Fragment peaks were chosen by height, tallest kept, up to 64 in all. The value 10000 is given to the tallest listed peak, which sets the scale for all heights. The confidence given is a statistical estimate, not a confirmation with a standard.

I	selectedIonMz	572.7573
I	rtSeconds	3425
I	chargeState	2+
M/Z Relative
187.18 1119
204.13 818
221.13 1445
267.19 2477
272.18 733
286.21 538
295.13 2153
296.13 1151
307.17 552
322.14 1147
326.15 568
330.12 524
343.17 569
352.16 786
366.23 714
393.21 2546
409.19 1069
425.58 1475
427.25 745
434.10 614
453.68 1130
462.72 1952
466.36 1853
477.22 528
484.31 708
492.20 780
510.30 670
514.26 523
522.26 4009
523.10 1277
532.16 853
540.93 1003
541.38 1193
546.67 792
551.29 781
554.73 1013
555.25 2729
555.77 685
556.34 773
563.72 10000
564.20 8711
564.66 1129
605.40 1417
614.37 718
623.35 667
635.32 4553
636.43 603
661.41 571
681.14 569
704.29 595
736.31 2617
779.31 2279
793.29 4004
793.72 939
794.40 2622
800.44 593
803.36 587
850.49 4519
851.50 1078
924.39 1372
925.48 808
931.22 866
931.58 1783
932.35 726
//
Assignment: YGMGTLEAM[Oxidation]R
Probability correct: 99%
Mods: oxidation on M9; Calculated mass: 1143.5053 Da; Precursor mass error: -4.6 ppm; Cleavages seen: 7 of 9; From protein: ADP,ATP carrier protein (AB1Y20_022401, A0AB34JJH5); Measured neutral mass: 1143.500 Da; Stretches of unproven order: Y1-G2, M9-R10
What each peak is: 221.13 b2; 322.14 y2; 352.16 b3; 393.21 y3; 409.19 b4; 462.72 y8(2+); 492.20 b5-H2O; 510.30 b5; 522.26 y4; 523.10 y4 iso1; 563.72 prec-H2O(2+); 623.35 b6; 635.32 y5; 636.43 y5 iso1; 736.31 y6; 793.29 y7; 924.39 y8; 925.48 y8 iso1

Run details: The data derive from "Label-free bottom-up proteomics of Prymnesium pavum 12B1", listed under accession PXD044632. The sample under study is from Prymnesium parvum. The sample: strain: 12B1; material: lyophilized cell pellet; extract: tryptic peptides (urea/SDS lysate). Proteolysis: trypsin. The instrument in this experiment was Orbitrap Fusion; ions were fragmented by CID. Expect fragment mass errors of up to 0.5 m/z.